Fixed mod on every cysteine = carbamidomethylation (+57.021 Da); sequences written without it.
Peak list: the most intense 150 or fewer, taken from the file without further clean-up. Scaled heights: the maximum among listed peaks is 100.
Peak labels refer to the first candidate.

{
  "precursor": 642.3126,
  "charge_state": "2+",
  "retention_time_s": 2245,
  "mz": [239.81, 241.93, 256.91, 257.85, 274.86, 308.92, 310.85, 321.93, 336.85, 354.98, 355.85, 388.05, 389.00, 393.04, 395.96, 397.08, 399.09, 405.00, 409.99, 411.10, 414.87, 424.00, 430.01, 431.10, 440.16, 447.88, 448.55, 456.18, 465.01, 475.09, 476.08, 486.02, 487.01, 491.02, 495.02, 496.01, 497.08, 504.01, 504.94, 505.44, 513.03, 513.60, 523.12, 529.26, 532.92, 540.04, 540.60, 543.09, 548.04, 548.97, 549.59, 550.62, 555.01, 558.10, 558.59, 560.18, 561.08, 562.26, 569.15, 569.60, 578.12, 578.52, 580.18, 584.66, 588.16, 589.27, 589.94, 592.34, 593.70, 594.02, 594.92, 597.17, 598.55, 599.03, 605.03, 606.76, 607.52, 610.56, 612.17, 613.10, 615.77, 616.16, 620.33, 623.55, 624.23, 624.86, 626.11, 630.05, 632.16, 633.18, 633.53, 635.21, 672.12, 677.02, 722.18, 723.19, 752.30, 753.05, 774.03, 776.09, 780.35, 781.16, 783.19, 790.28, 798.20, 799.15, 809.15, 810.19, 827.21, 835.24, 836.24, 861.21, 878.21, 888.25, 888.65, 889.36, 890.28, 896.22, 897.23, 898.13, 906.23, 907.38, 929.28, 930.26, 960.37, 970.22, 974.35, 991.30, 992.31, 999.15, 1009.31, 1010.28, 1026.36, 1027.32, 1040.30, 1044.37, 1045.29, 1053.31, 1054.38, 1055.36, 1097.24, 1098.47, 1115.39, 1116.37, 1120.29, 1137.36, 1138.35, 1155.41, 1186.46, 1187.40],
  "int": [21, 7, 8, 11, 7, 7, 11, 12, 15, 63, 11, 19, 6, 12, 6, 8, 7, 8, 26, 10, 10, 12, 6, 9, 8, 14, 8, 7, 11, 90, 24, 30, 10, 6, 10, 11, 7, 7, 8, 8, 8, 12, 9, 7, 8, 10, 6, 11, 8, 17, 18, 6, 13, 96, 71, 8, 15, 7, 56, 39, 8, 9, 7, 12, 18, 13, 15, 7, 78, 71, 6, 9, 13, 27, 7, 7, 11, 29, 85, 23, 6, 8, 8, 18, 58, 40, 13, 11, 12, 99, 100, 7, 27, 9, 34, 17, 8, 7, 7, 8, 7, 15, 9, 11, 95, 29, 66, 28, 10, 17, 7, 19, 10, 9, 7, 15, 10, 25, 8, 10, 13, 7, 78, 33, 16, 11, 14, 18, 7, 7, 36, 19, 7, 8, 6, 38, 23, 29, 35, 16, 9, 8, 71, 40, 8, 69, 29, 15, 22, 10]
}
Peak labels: y2 at 274.86; y3 at 388.05; y4 at 475.09; y5 at 612.17; y6 at 798.20; y7 at 929.28; y8 at 1044.37; y9 at 1115.39; y9^2 at 558.10; y10 at 1186.46; y10^2 at 593.70; b4 at 354.98; b5 at 486.02; b6 at 672.12; b7 at 809.15; b8 at 896.22; b9 at 1009.31; b10 at 1137.36; b10^2 at 569.15; y6-H2O at 780.35; y8-H2O at 1026.36; y8-NH3 at 1027.32; b8-H2O at 878.21; b9-H2O at 991.30; b10-NH3 at 1120.29; precursor-H2O^2 at 633.53; b4 isotope at 355.85; y3 isotope at 389.00; y4 isotope at 476.08; b5 isotope at 487.01; y5 isotope at 613.10; y6 isotope at 799.15; b7 isotope at 810.19; b8 isotope at 897.23; y7 isotope at 930.26; b9-H2O isotope at 992.31; b9 isotope at 1010.28; y8 isotope at 1045.29; y9 isotope at 1116.37; b10 isotope at 1138.35; y10 isotope at 1187.40
Ranking:
1. PAADMWHSLQK - secure, 99%
Modified residues: none
Chemical formula: C57H86N16O16S
Matched intensity: 49%
Backbone bonds with an ion: 10 of 10

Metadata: The sample under study is from Rhizobium cf. leguminosarum. The sample: material: whole cell lysate; treatment: sulfoquinovose. Digestion was done with trypsin. MS/MS on LTQ Orbitrap Elite, fragmentation by CID. Fragment m/z values are accurate only to about 0.5.